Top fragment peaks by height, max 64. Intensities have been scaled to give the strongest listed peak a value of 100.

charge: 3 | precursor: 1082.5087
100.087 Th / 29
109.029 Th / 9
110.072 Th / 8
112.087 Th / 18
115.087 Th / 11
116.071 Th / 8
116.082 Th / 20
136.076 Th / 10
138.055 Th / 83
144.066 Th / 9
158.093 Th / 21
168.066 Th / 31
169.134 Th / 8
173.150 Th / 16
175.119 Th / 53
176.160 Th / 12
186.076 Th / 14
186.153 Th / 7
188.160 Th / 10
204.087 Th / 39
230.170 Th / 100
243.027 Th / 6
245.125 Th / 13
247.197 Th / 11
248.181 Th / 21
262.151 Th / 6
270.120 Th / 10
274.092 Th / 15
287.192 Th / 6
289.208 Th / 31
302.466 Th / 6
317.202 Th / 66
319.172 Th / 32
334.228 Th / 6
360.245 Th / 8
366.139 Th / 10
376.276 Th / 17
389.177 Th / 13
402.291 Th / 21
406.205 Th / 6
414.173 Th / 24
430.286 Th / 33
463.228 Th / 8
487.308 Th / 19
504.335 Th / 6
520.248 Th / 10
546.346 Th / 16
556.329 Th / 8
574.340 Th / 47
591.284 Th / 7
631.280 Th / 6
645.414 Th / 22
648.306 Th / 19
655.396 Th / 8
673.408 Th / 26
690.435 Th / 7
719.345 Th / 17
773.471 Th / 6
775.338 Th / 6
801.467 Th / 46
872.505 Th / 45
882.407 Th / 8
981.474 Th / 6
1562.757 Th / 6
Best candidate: unassigned

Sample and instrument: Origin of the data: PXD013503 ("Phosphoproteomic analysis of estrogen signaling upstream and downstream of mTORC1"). The material is from Homo sapiens. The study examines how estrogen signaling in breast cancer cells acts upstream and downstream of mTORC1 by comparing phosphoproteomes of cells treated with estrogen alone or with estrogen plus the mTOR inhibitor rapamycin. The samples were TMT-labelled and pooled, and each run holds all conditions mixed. Recorded for this sample: strain: MCF-7; material: cells; mixed conditions: estrogen; estrogen plus rapamycin. Spectra were acquired on Q Exactive.